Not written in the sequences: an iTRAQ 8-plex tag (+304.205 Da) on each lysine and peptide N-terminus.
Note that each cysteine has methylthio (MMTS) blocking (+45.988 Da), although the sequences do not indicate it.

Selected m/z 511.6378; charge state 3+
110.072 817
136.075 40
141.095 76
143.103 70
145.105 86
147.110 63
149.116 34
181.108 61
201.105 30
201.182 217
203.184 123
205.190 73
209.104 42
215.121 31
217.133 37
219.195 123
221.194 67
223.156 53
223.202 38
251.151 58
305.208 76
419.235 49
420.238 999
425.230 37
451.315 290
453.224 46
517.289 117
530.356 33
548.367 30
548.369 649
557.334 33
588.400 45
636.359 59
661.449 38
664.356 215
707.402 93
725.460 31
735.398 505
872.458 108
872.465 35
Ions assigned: 451.315 [y1+], 548.369 [y2+], 661.449 [y3+], 557.334 [y7++], 420.238 [b1+], 517.289 [b2+], 664.356 [b3+], 735.398 [b4+], 872.458 [b5+], 530.356 [y2-H2O+], 636.359 [a3+], 707.402 [a4+], 181.108 [int(AH-CO)], 209.104 [int(AH)], 223.156 [int(HL-CO)], 251.151 [int(HL)], 419.235 [int(AHLP)], 453.224 [int(PFAH)], 110.072 [imm H], 305.208 [tag ion]
Sequences that fit:
1. DPFAHLPK | 99%
Formula: C58[13C]14H113N17[15N]2O17 | Theoretical neutral mass: 1531.8972 Da | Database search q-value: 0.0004 | Protein match: Elongation factor 1-gamma (EEF1G, P26641) | Location: 278-285 | Order taken from the database: none

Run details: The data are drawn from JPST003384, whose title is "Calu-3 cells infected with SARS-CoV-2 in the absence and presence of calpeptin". Biological source: Homo sapiens. Sample details: strain: Calu-3; material: cells. The digestion used trypsin. Spectrometer: TripleTOF 5600.